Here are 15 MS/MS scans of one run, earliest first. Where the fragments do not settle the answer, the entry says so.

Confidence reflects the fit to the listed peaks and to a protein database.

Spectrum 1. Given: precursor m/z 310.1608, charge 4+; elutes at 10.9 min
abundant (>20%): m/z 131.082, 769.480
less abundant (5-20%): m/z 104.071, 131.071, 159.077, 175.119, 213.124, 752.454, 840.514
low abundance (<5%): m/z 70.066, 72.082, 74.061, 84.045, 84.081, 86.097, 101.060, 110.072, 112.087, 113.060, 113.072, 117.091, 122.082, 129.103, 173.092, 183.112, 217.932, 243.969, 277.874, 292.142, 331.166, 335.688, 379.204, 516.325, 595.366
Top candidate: unassigned
Neutral mass: 1236.614 Da

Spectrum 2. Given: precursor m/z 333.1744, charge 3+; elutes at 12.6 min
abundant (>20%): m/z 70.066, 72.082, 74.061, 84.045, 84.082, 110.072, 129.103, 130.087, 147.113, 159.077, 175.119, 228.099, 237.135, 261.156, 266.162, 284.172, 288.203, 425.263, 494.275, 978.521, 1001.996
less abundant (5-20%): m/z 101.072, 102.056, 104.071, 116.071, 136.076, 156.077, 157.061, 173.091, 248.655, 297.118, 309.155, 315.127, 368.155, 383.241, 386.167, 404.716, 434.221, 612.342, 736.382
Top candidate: unidentified
Neutral mass: 996.501 Da

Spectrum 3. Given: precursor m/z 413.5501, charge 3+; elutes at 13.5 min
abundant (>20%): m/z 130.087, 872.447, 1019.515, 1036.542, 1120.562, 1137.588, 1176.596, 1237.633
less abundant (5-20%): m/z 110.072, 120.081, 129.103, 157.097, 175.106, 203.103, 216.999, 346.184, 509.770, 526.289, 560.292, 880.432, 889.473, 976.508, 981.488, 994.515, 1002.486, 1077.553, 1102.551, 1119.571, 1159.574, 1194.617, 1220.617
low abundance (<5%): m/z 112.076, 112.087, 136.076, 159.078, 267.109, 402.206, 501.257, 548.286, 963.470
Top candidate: unassigned
Neutral mass: 1237.628 Da

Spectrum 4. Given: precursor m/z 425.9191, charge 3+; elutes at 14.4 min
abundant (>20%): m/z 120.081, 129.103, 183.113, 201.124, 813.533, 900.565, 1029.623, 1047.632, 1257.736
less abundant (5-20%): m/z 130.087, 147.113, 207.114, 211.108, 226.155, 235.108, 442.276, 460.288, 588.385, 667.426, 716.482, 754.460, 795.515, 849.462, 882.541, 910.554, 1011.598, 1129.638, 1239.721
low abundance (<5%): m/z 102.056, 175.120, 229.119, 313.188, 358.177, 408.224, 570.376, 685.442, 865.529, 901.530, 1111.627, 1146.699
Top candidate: unassigned
Neutral mass: 1274.735 Da

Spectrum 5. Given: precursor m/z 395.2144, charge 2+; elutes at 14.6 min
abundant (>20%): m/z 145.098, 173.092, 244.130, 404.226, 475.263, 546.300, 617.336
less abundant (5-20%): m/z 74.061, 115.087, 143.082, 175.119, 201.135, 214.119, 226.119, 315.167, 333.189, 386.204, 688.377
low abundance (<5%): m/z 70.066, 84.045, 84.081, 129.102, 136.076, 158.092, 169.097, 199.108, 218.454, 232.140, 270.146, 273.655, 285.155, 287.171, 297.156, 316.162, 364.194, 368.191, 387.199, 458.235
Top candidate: TAAAAATGR
Estimated confidence: 0.99
From protein: Amyloid beta precursor like protein 2 (APLP2, Q06481); Neutral mass: 788.414 Da
Annotation: 74.061 -> a1, 115.087 -> AA-CO internal, 143.082 -> AA internal, 145.098 -> a2, 158.092 -> y1-NH3, 173.092 -> b2, 175.119 -> y1, 214.119 -> AAA internal, 226.119 -> b3-H2O, 232.140 -> y2, 244.130 -> b3, 273.655 -> y6 2+, 285.155 -> AAAA internal, 287.171 -> a4, 297.156 -> b4-H2O, 315.167 -> b4, 316.162 -> y3-NH3, 333.189 -> y3, 368.191 -> b5-H2O, 386.204 -> b5, 387.199 -> y4-NH3, 404.226 -> y4, 458.235 -> y5-NH3, 475.263 -> y5, 546.300 -> y6, 617.336 -> y7, 688.377 -> y8

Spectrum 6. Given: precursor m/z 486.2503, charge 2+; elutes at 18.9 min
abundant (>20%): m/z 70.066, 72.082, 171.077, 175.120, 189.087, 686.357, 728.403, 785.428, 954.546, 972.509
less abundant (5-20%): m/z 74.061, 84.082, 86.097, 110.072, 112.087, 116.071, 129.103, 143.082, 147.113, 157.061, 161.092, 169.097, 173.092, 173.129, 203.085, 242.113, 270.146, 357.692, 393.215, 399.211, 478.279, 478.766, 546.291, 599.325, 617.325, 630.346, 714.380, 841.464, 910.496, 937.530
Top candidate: TSSPSLHSR
Estimated confidence: 0.95
From protein: Anaphase-promoting complex subunit 1 (ANAPC1, Q9H1A4); Neutral mass: 970.486 Da
Annotation: 70.066 -> immonium P, 74.061 -> a1, 86.097 -> immonium L/I, 110.072 -> immonium H, 112.087 -> immonium R-NH3, 161.092 -> a2, 171.077 -> b2-H2O, 175.120 -> y1, 189.087 -> b2, 399.211 -> y3, 599.325 -> y5

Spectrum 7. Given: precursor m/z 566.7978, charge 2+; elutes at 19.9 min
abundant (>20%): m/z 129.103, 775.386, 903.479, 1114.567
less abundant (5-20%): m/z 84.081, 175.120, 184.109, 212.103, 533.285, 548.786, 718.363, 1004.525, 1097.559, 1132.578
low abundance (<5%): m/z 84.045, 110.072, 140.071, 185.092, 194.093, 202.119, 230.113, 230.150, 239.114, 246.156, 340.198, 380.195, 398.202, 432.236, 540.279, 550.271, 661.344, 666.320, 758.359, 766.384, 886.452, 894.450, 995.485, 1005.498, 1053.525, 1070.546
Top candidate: QTKGGQTWAR
Estimated confidence: 0.99
From protein: Sodium/potassium/calcium exchanger 5 (SLC24A5, Q71RS6); Neutral mass: 1131.581 Da
Annotation: 84.045 -> immonium Q-NH3, 84.081 -> immonium K-NH3, 175.120 -> y1, 202.119 -> a2, 212.103 -> b2-H2O, 230.113 -> b2, 230.150 -> TK internal, 246.156 -> y2, 340.198 -> b3-H2O, 398.202 -> b4-NH3, 432.236 -> y3, 533.285 -> y4, 661.344 -> y5, 718.363 -> y6, 758.359 -> y7-NH3, 775.386 -> y7, 886.452 -> y8-NH3, 903.479 -> y8, 1004.525 -> y9

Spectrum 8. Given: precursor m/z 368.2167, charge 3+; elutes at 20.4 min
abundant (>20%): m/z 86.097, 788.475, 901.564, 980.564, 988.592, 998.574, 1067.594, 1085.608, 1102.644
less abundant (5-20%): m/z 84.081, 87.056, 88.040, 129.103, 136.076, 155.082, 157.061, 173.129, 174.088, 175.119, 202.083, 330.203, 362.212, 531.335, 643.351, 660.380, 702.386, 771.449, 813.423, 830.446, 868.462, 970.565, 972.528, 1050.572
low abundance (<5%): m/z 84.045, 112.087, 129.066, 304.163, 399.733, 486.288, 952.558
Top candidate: NSIKESIRR
Estimated confidence: 0.98
From protein: COP9 signalosome complex subunit 1 (GPS1, Q13098); Neutral mass: 1101.628 Da
Annotation: 84.045 -> immonium E-H2O, 84.081 -> immonium K-NH3, 86.097 -> immonium L/I, 87.056 -> a1, 112.087 -> immonium R-NH3, 174.088 -> a2, 175.119 -> y1, 202.083 -> b2, 330.203 -> y8 3+, 362.212 -> precursor-H2O 3+, 486.288 -> y8-NH3 2+, 531.335 -> y4, 643.351 -> y5-NH3, 660.380 -> y5, 771.449 -> y6-NH3, 788.475 -> y6, 901.564 -> y7, 988.592 -> y8

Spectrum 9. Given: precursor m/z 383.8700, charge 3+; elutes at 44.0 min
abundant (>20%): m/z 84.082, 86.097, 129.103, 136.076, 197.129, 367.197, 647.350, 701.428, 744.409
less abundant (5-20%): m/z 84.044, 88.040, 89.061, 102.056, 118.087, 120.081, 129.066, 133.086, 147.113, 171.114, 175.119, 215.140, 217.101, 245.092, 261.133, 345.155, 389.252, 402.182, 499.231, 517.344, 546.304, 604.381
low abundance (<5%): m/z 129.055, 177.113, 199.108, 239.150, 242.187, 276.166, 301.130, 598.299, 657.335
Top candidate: EIYPTYHVK
Estimated confidence: 0.75
Also possible: none of these (0.25)
Neutral mass: 1148.588 Da
Annotation: 84.044 -> immonium E-H2O, 84.082 -> immonium K-NH3, 86.097 -> immonium L/I, 102.056 -> a1, 129.103 -> y1-H2O, 136.076 -> immonium Y, 147.113 -> y1, 215.140 -> a2, 499.231 -> PTYH internal, 546.304 -> y4, 598.299 -> PTYHV internal, 647.350 -> y5, 744.409 -> y6

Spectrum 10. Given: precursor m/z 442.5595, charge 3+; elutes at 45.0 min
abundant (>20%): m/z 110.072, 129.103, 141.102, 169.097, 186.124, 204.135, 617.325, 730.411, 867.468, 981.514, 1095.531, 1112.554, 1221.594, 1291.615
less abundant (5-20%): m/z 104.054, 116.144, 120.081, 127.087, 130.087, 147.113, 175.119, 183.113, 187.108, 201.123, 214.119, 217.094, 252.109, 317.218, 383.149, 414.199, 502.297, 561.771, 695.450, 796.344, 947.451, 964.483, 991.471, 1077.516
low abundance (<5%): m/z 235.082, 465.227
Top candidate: unassigned
Neutral mass: 1324.657 Da

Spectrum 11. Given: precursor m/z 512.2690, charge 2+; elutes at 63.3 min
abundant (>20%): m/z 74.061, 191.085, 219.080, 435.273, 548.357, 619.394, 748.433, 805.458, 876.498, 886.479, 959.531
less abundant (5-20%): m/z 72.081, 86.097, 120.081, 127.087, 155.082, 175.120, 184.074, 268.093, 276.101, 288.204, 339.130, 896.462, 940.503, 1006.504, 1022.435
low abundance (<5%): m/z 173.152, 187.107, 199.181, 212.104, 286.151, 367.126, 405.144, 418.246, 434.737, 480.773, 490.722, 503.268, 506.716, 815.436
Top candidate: M(+15.99)AQEIFRL
Estimated confidence: 0.85
Also possible: none of these (0.15)
From protein: ELMO domain-containing protein 3 (ELMOD3, Q96FG2); Neutral mass: 1022.523 Da
Annotation: 86.097 -> immonium L/I, 120.081 -> immonium F, 155.082 -> b2-CH4SO, 191.085 -> a2, 219.080 -> b2, 288.204 -> y2, 418.246 -> y3-NH3, 435.273 -> y3, 503.268 -> precursor-H2O 2+, 548.357 -> y4, 805.458 -> y6, 876.498 -> y7

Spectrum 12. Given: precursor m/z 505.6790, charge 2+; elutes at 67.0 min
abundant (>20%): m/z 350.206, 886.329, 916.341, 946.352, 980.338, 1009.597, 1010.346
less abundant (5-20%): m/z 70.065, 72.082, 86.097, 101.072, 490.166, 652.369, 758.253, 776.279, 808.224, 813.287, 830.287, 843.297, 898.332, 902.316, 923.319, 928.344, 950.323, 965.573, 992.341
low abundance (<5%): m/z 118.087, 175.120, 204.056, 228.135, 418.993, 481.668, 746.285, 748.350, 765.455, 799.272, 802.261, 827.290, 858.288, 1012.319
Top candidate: not identified
Neutral mass: 1009.343 Da

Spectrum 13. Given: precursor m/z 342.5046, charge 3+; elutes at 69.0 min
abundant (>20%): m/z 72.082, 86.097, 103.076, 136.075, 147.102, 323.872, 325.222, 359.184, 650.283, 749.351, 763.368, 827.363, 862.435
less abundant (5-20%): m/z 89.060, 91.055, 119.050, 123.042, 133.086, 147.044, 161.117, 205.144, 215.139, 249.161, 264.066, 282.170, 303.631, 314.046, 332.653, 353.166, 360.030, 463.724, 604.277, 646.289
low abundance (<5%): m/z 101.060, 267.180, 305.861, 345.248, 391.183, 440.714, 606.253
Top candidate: not identified
Neutral mass: 1024.492 Da

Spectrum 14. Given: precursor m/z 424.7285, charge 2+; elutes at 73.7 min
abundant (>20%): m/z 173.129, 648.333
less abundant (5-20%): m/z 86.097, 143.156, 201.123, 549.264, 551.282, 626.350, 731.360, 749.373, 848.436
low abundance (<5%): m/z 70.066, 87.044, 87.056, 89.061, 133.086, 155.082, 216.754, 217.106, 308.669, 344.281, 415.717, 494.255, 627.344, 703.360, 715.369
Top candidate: not identified
Neutral mass: 847.442 Da

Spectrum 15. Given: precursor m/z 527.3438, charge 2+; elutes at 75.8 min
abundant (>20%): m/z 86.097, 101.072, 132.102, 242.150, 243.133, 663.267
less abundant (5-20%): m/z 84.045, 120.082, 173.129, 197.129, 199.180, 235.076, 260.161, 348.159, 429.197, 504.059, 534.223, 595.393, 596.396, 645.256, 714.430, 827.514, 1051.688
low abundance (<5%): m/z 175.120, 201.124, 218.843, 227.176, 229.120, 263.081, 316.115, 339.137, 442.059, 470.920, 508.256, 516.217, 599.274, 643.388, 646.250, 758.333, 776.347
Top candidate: unknown
Neutral mass: 1052.673 Da

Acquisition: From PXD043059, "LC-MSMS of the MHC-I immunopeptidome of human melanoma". The sample under study is from Homo sapiens. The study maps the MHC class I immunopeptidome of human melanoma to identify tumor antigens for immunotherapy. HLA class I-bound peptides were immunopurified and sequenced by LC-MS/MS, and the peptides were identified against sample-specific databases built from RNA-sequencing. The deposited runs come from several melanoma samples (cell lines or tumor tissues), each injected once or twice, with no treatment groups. Tissue or cell lysis in CHAPS buffer, MHC I immunoprecipitation with W6/32 antibody beads, acid elution, C18 stage-tip peptide isolation; nanoLC-MS/MS on Orbitrap (Q Exactive HF / HF-X), positive mode, data-dependent acquisition. The sample: extract: MHC class I immunoprecipitated peptides. The analysis was done without digesting the sample with a protease.